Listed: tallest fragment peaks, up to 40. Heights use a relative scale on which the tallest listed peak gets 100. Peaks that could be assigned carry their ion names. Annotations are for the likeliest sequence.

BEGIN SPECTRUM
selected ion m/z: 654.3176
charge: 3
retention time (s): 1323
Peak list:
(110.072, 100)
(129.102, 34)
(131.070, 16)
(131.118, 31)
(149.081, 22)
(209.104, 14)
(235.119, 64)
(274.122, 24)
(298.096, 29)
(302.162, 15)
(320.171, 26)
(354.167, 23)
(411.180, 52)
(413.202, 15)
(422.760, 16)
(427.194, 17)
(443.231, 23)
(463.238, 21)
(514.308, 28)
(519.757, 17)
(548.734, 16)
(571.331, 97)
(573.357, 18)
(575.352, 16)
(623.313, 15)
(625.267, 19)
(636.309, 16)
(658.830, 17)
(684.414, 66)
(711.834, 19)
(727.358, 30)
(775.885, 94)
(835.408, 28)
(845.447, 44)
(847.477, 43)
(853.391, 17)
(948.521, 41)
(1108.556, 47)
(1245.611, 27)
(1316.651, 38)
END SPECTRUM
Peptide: no peptide assigned

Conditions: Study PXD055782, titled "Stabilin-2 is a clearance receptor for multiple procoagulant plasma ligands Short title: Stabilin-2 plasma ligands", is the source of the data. This sample is of Homo sapiens origin. Sample conditions: material: cultured cells incubated with human plasma; treatment: human plasma and biotin (TurboID proximity labeling); extract: streptavidin pull-down of biotinylated proteins. Proteins were digested with trypsin. The measurements used Q Exactive as the mass spectrometer and HCD for fragmentation.